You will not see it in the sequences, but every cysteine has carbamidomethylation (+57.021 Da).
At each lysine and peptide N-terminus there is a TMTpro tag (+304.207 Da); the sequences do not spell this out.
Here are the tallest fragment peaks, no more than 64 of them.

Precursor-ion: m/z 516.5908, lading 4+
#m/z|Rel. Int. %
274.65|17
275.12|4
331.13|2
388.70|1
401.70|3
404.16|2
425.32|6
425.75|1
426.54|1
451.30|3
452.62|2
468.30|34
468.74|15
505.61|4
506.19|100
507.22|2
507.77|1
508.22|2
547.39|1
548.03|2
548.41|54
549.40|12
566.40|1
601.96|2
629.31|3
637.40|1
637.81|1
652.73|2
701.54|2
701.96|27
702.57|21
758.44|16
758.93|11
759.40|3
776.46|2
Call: LKPALAAELPK
Assignment confidence: very high, 99%
Modifications: only the fixed ones; Mass error: +0.2 ppm; Intensity explained: 36%; Backbone bonds with an ion: 3 of 10; Order not fixed by the main ion series: L1-E8
Assignments:
mz,ion
274.65,y2 2+
451.30,y1
548.41,y2
549.40,y2 iso1
701.96,b8 2+
758.44,b9 2+

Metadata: The origin of the sample is Streptomyces formicae. Recorded for this sample: material: whole-cell biomass; medium: SFM agar; time: 5 days growth. Protein digestion was performed with trypsin. Run on Orbitrap Eclipse, fragmented with CID. Fragment m/z values are accurate only to about 0.5.